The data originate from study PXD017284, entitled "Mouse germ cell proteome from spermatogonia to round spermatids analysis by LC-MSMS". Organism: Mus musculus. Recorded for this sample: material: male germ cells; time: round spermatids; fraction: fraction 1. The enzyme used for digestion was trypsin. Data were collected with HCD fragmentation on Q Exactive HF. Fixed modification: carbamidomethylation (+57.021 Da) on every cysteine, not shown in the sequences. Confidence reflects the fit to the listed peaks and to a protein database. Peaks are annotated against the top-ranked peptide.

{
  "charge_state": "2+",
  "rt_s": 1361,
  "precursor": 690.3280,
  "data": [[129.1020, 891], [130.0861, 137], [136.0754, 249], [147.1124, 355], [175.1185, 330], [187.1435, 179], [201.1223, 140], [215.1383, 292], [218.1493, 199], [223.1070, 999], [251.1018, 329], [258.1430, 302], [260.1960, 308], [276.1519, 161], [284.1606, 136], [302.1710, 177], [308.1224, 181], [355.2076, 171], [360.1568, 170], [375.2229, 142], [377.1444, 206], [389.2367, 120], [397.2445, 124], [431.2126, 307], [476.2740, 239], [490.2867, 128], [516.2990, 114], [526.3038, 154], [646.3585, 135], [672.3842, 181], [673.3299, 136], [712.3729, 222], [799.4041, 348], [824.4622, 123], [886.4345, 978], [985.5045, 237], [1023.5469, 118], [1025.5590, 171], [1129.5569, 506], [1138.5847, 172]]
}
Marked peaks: 175.1185: y(1) | 526.3038: y(4) | 712.3729: y(6) | 799.4041: y(7) | 886.4345: y(8) | 985.5045: y(9) | 1129.5569: y(11) | 251.1018: b(2) | 308.1224: b(3) | 377.1444: b(4)-H2O | 223.1070: a(2) | 187.1435: internal TL-CO | 215.1383: internal TL | 136.0754: Imm-Y
Proposed peptide: SYGSVSSGETLHR
Certainty: confident
Explained intensity: 49%
Bond coverage: 8 of 12
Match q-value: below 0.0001
Observed mass: 1378.641 Da
Apparently also in the isolation window: KLDAQVQELHAK/2 at m/z 690.38, with 147.1124: y(1) | 218.1493: y(2) | 355.2076: y(3) | 824.4622: y(7) | 1025.5590: b(9) | 1138.5847: y(10)